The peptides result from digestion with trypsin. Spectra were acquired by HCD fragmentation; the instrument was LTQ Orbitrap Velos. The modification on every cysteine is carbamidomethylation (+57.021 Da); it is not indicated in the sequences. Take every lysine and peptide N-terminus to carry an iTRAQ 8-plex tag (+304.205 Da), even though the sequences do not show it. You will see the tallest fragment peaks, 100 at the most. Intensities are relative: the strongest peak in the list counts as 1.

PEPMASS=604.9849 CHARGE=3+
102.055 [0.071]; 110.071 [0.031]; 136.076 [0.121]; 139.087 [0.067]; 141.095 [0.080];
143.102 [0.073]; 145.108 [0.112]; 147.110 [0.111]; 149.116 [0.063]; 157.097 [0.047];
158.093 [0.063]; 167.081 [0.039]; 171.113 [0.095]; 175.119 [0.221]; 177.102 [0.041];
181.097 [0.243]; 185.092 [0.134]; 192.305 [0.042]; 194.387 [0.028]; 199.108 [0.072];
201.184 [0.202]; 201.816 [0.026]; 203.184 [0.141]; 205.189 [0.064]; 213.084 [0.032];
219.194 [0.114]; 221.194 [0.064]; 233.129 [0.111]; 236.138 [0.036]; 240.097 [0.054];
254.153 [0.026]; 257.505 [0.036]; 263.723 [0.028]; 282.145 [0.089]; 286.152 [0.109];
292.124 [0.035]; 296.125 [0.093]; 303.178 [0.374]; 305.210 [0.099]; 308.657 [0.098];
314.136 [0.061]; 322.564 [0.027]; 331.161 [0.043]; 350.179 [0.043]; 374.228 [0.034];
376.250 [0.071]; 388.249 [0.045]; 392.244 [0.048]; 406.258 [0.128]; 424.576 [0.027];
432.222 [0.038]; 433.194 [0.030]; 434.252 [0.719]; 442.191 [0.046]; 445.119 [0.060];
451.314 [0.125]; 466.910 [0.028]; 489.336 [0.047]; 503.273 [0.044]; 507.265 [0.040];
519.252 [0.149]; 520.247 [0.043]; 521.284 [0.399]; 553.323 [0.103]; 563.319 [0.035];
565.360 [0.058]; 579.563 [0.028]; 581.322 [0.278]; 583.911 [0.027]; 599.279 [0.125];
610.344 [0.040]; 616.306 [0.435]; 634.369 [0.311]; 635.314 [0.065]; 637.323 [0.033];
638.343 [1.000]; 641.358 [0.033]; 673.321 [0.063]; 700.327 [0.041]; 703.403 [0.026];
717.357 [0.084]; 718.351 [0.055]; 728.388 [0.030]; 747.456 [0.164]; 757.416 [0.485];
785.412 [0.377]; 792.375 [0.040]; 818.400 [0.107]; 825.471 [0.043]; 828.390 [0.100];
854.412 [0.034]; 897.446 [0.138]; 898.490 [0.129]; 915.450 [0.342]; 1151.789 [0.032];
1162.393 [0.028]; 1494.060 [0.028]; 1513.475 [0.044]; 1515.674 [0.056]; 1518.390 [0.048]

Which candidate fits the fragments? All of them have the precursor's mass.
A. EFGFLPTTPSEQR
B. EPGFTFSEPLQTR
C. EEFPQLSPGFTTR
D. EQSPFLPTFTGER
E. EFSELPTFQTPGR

Candidate A. Series b and y, matched ions: 14 for A, 2 for B, 4 for C, 3 for D and 3 for E.

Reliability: 0.99
What each peak is: 175.119 (y1) | 303.178 (y2) | 432.222 (y3) | 519.252 (y4) | 616.306 (y5) | 308.657 (y5++) | 717.357 (y6) | 818.400 (y7) | 915.450 (y8) | 434.252 (b1) | 581.322 (b2) | 638.343 (b3) | 785.412 (b4) | 898.490 (b5) | 158.093 (y1-NH3) | 286.152 (y2-NH3) | 599.279 (y5-NH3) | 700.327 (y6-NH3) | 350.179 (y6-H2O++) | 897.446 (y8-H2O) | 563.319 (b2-H2O) | 406.258 (a1) | 553.323 (a2) | 610.344 (a3) | 757.416 (a4) | 157.097 (int(PS-CO)) | 167.081 (int(PS-H2O)) | 171.113 (int(PT-CO)) | 181.097 (int(PT-H2O)) | 185.092 (int(PS)) | 199.108 (int(PT)) | 296.125 (int(PSE-H2O)) | 314.136 (int(PSE)) | 442.191 (int(PSEQ)) | 102.055 (imm E) | 305.210 (whole tag) | 520.247 (y4 isotope) | 718.351 (y6 isotope)